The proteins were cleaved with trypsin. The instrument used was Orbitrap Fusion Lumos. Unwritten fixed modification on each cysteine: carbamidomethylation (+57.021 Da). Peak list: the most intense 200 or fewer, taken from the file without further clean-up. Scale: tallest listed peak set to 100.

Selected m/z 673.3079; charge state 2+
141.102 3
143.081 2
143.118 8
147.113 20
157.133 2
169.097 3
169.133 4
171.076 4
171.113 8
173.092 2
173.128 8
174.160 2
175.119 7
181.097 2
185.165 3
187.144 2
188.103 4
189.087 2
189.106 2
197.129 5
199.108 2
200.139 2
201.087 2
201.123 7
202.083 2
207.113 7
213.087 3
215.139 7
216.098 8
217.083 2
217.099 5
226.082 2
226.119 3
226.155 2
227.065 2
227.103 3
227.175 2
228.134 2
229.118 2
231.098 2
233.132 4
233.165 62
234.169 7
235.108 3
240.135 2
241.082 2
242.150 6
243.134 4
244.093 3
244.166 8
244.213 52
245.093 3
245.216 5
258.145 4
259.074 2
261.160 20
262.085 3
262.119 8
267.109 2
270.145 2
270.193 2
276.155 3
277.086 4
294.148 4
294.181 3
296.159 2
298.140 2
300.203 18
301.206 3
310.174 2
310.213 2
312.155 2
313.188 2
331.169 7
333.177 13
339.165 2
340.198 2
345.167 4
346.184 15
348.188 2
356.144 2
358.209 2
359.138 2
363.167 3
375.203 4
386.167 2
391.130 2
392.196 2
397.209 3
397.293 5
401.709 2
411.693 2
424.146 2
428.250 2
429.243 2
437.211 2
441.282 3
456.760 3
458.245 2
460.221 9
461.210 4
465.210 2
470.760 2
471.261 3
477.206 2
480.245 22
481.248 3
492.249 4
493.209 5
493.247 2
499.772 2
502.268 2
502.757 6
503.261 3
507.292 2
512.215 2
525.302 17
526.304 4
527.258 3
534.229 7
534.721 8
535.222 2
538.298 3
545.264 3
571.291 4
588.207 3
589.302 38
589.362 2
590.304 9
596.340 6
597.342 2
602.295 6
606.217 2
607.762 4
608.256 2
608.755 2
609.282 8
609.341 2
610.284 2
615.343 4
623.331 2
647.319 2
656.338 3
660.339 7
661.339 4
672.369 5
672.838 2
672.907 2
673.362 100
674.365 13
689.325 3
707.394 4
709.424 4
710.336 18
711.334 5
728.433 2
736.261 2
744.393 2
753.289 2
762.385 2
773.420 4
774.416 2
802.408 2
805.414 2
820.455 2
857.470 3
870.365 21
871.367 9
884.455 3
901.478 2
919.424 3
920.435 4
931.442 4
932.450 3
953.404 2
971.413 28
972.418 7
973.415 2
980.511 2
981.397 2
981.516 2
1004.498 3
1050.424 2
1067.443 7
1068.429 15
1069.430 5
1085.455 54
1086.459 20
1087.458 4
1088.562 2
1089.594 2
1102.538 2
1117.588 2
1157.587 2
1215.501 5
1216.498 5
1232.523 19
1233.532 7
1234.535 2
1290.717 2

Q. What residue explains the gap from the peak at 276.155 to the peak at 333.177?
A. Here the gap is 57.022, a match for glycine (G) with its residue mass of 57.021.

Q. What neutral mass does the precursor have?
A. In daltons, 1344.601, from (m/z − 1.00728) × 2.

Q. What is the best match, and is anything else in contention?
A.
1) IFNTCTEFGEK (prob. 0.99)

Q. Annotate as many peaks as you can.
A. 233.165 is a2 | 1085.455 is y9 | 971.413 is y8 | 480.245 is y4 | 870.365 is y7 | 261.160 is b2 | 1086.459 is y9 M+1 | 147.113 is y1 | 1232.523 is y10 | 710.336 is y6 | 1068.429 is y9-NH3 | 333.177 is y3 | 871.367 is y7 M+1 | 609.282 is y5 | 262.119 is int FN | 216.098 is int NT | 534.721 is y9-NH3^2 | 234.169 is a2 M+1 | 972.418 is y8 M+1 | 1067.443 is y9-H2O | 1233.532 is y10 M+1 | 534.229 is y9-H2O^2 | 1069.430 is y9-NH3 M+1 | 1215.501 is y10-NH3 | 1216.498 is y10-NH3 M+1 | 711.334 is y6 M+1 | 375.203 is b3 | 188.103 is int NT-CO | 258.145 is y2-H2O | 1087.458 is y9 M+2 | 607.762 is y10-H2O^2 | 363.167 is int FNT | 262.085 is int TC | 213.087 is int TE-H2O | 276.155 is y2 | 481.248 is y4 M+1 | 535.222 is y9-NH3^2 M+1 | 231.098 is int TE | 608.256 is y10-NH3^2 | 610.284 is y5 M+1 | 973.415 is y8 M+2 | 391.130 is int CTE | 608.755 is y10-NH3^2 M+1 | 1234.535 is y10 M+2 | 953.404 is y8-H2O | 477.206 is y8-H2O^2